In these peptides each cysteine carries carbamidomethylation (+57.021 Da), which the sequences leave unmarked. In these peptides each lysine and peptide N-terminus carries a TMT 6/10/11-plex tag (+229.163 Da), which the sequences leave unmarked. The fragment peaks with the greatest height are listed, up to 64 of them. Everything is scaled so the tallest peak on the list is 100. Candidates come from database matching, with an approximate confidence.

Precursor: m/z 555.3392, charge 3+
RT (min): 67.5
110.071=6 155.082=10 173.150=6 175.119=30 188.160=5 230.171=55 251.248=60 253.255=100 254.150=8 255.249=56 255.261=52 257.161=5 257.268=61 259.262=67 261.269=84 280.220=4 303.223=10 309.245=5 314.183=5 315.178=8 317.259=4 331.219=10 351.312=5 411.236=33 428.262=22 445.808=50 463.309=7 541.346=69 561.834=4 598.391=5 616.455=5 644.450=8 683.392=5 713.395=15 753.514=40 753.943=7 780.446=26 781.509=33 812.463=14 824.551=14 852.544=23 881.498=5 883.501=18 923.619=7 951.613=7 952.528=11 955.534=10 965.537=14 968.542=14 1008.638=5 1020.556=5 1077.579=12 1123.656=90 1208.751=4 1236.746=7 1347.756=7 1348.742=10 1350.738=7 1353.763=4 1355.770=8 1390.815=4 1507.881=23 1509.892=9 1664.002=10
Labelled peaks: {"y(1)": 175.119, "y(4)": 428.262, "y(5)": 541.346, "y(7)": 713.395, "y(8)": 812.463, "y(9)": 883.501, "y(10)": 1020.556, "y(11)": 1077.579, "b(2)": 644.450, "b(3)": 781.509, "b(4)": 852.544, "b(5)": 951.613, "b(6)": 1008.638, "b(7)": 1123.656, "b(8)": 1236.746, "b(10)": 1390.815, "y(2)-NH3": 257.161, "y(3)-NH3": 314.183, "y(4)-NH3": 411.236, "a(2)": 616.455, "a(3)": 753.514, "a(4)": 824.551, "a(5)": 923.619, "a(8)": 1208.751, "p": 1664.002, "PGV internal": 254.150, "Imm-H": 110.071, "whole tag": 230.171}
Peptide matches:
1) KGHAVGDIPGVR | 0.99
Modified residues: only the fixed ones | Matched intensity: 42% | Backbone bonds with an ion: 10 of 11 | Protein match: Small ribosomal subunit protein uS12 (MGAL_10B005683, A0A8B6DVT2) | Measured neutral mass: 1662.996 Da | Residues whose order the peaks leave open: P9-G10

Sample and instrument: The material is from Mytilus galloprovincialis. The sample: material: oocytes; multiplexed conditions: seawater control, DMSO 1.5 M, ethylene glycol 1.5 M, each cryoprotectant with flash freezing or monitored slow freezing; fraction: 6. Proteins were proteolysed with trypsin. MS used: LTQ Orbitrap Elite.